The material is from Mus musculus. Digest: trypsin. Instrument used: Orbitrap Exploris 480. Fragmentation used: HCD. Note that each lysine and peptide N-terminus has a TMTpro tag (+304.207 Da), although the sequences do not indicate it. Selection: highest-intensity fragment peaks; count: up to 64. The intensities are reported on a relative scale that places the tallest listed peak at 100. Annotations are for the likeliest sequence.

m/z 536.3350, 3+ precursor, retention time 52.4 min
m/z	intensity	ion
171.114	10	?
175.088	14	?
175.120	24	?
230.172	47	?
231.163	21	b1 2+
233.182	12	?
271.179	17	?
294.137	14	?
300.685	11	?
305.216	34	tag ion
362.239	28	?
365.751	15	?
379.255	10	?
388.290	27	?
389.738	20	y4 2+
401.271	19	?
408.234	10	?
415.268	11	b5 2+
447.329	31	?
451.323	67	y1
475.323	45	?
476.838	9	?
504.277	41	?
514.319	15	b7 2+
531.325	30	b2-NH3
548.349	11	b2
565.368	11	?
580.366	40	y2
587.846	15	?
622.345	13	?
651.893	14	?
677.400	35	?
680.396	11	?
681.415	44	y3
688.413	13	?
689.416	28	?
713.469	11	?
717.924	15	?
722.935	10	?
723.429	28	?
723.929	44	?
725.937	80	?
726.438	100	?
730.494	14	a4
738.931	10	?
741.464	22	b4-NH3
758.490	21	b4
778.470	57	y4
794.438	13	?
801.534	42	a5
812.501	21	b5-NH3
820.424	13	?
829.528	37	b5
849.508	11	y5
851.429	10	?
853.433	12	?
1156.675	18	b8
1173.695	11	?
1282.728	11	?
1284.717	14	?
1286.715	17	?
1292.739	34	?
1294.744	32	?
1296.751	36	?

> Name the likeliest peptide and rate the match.
RSPLAPTEK (0.99)

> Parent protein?
MKIAA0205 protein (Lpgat1, Q6A0A4), residues 43 to 51.

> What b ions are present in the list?
b1, b2, b4, b5, b7 and b8.

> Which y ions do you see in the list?
y1, y2, y3, y4 and y5.